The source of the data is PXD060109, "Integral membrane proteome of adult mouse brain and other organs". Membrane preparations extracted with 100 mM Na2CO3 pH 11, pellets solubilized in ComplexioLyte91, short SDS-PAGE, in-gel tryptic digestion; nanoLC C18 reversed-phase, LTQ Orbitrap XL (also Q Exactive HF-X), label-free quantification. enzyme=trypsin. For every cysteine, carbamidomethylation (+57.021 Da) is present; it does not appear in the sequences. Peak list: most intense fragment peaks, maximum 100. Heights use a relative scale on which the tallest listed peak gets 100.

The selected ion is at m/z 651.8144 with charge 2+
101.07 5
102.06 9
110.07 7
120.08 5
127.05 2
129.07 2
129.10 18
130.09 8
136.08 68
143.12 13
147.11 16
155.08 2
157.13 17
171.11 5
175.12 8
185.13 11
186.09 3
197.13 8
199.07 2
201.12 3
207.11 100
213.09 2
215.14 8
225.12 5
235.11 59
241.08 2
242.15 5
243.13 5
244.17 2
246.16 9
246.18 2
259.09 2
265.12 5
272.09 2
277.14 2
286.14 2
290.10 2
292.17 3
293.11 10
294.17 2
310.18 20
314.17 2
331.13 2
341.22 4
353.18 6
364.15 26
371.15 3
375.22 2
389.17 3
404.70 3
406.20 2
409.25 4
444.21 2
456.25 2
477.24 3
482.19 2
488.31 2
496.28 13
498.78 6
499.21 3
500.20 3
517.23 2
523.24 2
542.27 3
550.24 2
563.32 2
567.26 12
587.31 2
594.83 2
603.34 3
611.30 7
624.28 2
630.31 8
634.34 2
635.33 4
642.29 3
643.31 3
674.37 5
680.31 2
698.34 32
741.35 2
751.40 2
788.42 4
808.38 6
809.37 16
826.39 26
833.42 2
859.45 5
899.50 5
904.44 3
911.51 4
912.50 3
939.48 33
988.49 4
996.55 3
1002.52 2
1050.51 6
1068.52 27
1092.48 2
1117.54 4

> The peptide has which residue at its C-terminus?
Lysine, K.

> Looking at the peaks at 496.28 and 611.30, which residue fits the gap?
The match is aspartate (D): gap 115.02, residue mass 115.03.

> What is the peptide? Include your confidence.
AYELQSDSVYK (secure, 99%)

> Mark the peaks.
ion	m/z
imm. Q	101.07
imm. E	102.06
y1-H2O	129.10
y1-NH3	130.09
imm. Y	136.08
y1	147.11
a2	207.11
int EL-CO	215.14
int EL-H2O	225.12
b2	235.11
int LQ	242.15
int EL	243.13
int YE-CO	265.12
int SDS-H2O	272.09
int SDS	290.10
y2-H2O	292.17
int YE	293.11
y2	310.18
int QSD	331.13
b3	364.15
int SDSV	389.17
y7-H2O++	404.70
int YEL	406.20
int LQSD	444.21
b4	477.24
y4	496.28
y5	611.30
y6	698.34
y7-H2O	808.38
y7-NH3	809.37
y7	826.39
y8	939.48
y9-H2O	1050.51
y9	1068.52

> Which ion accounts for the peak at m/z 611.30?
The annotation at m/z 611.30 is y5, which stands for the last 5 residues (DSVYK), charge 1+.

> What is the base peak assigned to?
Peak at m/z 207.11, assigned a2: the first 2 residues (AY), charge 1+, minus CO.

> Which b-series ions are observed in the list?
b2, b3 and b4.